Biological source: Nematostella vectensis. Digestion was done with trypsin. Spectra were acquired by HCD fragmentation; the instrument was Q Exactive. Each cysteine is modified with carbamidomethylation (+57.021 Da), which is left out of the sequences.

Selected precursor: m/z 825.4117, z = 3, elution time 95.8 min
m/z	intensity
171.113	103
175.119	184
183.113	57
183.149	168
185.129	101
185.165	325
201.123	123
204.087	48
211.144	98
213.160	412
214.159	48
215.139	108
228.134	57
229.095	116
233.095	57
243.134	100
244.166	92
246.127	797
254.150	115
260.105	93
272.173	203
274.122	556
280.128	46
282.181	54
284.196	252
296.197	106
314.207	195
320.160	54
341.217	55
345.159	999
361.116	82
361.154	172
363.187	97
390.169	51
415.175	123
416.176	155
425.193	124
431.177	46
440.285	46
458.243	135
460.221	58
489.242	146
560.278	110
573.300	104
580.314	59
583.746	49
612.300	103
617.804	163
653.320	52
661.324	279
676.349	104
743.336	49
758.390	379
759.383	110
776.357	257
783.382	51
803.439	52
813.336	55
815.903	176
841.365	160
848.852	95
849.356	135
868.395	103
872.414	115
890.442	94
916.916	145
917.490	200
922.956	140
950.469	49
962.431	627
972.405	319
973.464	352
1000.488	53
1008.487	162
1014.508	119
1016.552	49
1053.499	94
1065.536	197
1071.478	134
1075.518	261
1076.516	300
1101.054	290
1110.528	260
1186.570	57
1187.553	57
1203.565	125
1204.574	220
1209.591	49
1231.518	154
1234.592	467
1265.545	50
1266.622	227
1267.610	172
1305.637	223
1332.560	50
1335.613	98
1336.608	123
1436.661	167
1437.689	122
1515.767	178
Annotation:
- 363.187: y3 +SEK
- 676.349: y6 +LEA
- 1234.592: y11
- 617.804: y11^2+
- 1305.637: y12 +A
- 653.320: y12^2+
- 1515.767: y14 +PI
- 758.390: y14^2+
- 815.903: y15^2+ +D
- 922.956: y17^2+ +VD
- 973.464: y18^2+ +T
- 1065.536: y20^2+ +LA
- 1101.054: y21^2+ +A
- 274.122: b2 +CL
- 345.159: b3 +A
- 458.243: b4 +L
- 1000.488: y19-NH3^2+
- 246.127: a2
- 282.181: PIA internal
- 431.177: TVDD internal
Sequences that fit: {"CLALATVDDPIAPSKMDLEASEK": "secure"}
Molecular formula: C105H176N26O38S2; Intensity explained: 34%; Bond coverage: 11 of 22; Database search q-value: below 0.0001; Species: Nematostella vectensis; Precursor neutral mass: 2473.213 Da; Order not fixed by the main ion series: C1-L2, V7-D8, P10-I11, P13-D17, L18-A20, S21-K23
Probably mixed in: LVTMQIWDTAGQER, 2+, precursor 824.41. Ions: y1 175.119, b2 213.160, b3 314.207, y4 489.242, y5 560.278, y6 661.324, y7 776.357, y8 962.431, y9 1075.518